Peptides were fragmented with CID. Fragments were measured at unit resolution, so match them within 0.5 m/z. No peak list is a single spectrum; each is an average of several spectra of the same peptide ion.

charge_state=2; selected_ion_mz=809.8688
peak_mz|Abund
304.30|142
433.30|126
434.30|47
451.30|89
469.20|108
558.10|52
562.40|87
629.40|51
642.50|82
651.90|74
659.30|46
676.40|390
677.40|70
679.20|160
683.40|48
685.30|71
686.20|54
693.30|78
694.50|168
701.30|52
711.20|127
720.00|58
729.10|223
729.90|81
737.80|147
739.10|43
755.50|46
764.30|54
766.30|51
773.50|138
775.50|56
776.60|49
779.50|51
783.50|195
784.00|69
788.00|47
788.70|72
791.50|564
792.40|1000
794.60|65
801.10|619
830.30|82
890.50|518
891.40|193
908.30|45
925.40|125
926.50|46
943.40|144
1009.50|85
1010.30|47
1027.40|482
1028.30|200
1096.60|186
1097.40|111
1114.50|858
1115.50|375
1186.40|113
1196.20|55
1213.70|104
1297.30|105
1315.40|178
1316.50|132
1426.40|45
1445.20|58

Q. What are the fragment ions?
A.
304.30	y2 +ER
433.30	y3 +E
562.40	y4 +E
676.40	y5 +N
890.50	y7 +TI
1027.40	y8 +H
1114.50	y9 +S
1213.70	y10 +V
694.50	y12²⁺ +SS
737.80	y13²⁺ +S
830.30	b9
943.40	b10 +I
1186.40	b12 +NE
1315.40	b13 +E
659.30	y5-NH3
1009.50	y8-H2O
1096.60	y9-H2O
685.30	y12-H2O²⁺
711.20	b8-H2O
925.40	b10-H2O
701.30	a8
729.10	b8 or y13-H2O²⁺
801.10	p-H2O²⁺
434.30	y3 isotope
677.40	y5 isotope
891.40	y7 isotope
926.50	b10-H2O isotope
1028.30	y8 isotope
1097.40	y9-H2O isotope
1115.50	y9 isotope
1316.50	b13 isotope

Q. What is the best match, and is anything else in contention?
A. GSSSSVSHTINEEER
Probability correct: 99%
Lower-ranked matches: -

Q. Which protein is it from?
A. Fimbrin (fim1, O59945), residues 101 to 115.

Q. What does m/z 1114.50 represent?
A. m/z 1114.50 is labelled y9, which refers to the last 9 residues (SHTINEEER), charge 1+.

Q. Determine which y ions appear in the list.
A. y2, y3, y4, y5, y7, y8, y9, y10, y12 and y13.